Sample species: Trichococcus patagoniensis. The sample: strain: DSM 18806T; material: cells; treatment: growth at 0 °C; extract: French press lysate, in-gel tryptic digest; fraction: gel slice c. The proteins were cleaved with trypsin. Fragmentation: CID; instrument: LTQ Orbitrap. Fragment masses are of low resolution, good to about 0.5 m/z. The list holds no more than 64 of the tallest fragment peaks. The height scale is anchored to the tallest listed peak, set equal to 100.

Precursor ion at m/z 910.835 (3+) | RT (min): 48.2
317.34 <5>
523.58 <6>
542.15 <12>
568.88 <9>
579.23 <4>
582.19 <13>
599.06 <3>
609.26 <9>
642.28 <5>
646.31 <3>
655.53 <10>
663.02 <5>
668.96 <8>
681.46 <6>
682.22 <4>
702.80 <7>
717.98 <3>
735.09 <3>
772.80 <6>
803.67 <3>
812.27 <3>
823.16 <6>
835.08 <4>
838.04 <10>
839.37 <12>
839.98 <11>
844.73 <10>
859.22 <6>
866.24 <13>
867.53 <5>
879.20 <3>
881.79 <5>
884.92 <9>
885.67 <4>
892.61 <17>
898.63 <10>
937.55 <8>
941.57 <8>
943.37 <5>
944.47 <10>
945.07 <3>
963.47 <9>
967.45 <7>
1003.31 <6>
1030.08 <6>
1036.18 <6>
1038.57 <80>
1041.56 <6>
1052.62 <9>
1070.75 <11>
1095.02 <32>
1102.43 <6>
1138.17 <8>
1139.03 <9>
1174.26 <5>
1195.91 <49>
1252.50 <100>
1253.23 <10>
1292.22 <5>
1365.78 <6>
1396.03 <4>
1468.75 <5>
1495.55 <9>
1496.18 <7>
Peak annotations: [(317.34, "y(3)-18"), (568.88, "b(11)^2"), (655.53, "b(6)"), (668.96, "b(13)^2"), (839.98, "b(16)^2"), (892.61, "y(9)"), (963.47, "b(18)^2"), (1038.57, "y(20)^2"), (1052.62, "y(10)"), (1095.02, "y(21)^2"), (1139.03, "y(22)^2"), (1195.91, "y(23)^2"), (1252.50, "y(24)^2")]
Proposed peptide: ILIDSIPEALAVTDKVC[Carbamidomethyl]SSVNIGSTK - high, 90%
Chemical formula: C118H204N30O41S
Calculated mass: 2729.4521 Da
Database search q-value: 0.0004
Organism: Trichococcus patagoniensis
Measured neutral mass: 2729.483 Da
Residues the ladder does not order: P7-A11, V12-T13, D14-V16, S19-K26